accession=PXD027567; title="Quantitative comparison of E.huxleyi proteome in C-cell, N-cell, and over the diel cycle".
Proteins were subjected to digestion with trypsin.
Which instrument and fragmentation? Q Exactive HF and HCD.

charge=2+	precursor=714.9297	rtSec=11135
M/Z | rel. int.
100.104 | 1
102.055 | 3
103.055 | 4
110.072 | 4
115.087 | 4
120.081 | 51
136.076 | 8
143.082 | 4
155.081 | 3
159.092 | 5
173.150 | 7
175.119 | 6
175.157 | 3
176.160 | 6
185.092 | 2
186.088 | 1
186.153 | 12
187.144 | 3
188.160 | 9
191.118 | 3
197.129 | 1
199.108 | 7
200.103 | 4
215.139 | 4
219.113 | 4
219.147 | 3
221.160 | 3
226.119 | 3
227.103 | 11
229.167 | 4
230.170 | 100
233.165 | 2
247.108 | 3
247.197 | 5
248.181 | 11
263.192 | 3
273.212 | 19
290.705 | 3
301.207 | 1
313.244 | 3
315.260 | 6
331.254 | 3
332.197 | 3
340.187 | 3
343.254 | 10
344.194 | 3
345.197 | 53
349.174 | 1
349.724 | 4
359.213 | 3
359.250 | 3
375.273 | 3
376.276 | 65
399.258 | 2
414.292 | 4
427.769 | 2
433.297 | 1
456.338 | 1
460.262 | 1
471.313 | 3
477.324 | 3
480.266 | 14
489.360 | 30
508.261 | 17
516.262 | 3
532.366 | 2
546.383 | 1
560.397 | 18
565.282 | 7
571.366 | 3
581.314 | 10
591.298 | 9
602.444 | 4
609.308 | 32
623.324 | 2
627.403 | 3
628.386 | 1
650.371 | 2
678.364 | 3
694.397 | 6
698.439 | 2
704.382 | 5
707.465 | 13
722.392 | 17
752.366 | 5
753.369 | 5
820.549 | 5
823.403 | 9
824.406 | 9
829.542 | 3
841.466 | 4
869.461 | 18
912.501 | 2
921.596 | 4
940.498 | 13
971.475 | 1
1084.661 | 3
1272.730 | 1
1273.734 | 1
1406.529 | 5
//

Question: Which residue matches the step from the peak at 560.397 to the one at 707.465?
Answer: Spacing 147.068 -> phenylalanine (F), residue mass 147.068.

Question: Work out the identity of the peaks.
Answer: y1 = 376.276; y2 = 489.360; y3 = 560.397; y4 = 707.465; y5 = 820.549; y6 = 921.596; y7 = 1084.661; b1 = 345.197; b2 = 508.261; b3 = 609.308; b4 = 722.392; b5 = 869.461; b6 = 940.498; y1-NH3 = 359.250; b3-H2O = 591.298; b4-H2O = 704.382; a2 = 480.266; a3 = 581.314; a4 = 694.397; a5 = 841.466; a6 = 912.501; internal TL-CO = 187.144; internal FA-CO = 191.118; internal TL-H2O = 197.129; internal TL = 215.139; internal FA = 219.113; internal LFA = 332.197; F immonium = 120.081; Y immonium = 136.076; tag ion = 230.170

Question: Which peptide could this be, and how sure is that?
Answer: (+229.16)-DYTLFALK(+229.16) (confidence 99%)
Probably mixed in: (+229.16)-ETYEAFAAAQPELLK(+229.16), 3+, precursor 713.73. Ions: b2 = 460.262; y3 = 602.444; b3 = 623.324; b4 = 752.366; b5 = 823.403